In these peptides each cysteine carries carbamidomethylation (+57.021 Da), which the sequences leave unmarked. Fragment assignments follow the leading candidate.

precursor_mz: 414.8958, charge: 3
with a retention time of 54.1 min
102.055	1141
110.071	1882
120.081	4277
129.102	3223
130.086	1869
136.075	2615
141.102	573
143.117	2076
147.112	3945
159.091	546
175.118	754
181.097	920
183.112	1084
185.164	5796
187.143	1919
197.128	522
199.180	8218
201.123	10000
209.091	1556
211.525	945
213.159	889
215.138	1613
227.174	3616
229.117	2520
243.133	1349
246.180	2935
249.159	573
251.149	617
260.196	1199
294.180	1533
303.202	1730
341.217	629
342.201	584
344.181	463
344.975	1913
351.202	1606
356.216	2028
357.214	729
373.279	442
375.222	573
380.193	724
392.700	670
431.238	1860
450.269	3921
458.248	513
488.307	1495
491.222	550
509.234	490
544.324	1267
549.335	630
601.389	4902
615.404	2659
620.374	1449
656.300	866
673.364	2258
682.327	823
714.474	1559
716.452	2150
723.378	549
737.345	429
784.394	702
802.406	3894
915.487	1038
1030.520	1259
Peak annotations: E immonium = 102.06 | H immonium = 110.07 | F immonium = 120.08 | y1-H2O = 129.10 | y1-NH3 = 130.09 | y1 = 147.11 | a2 = 185.16 | b2 = 213.16 | y2 = 294.18 | int(IDL) = 342.20 | int(ELH) = 380.19 | y6-H2O^2 = 392.70 | y3 = 431.24 | y7^2 = 458.25 | int(EELH) = 509.23 | y4 = 544.32 | y5 = 673.36 | y6-H2O = 784.39 | y6 = 802.41 | y7 = 915.49 | y8 = 1030.52
Best hit: VIDLEELHFK (0.99)
Theoretical neutral mass: 1241.6656 Da | Bonds covered: 8 of 9 | Source protein: U5 small nuclear ribonucleoprotein 200 kDa helicase (LOC116302199, A0A6P8IKU8) | Location: 400-409

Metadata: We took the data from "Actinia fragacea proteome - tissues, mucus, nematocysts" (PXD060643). Source organism: Actinia fragacea. Conditions of this sample: material: nematocysts; extract: SDT buffer protein extract, trypsin digest. The protease used was trypsin. Data were collected on Q Exactive HF.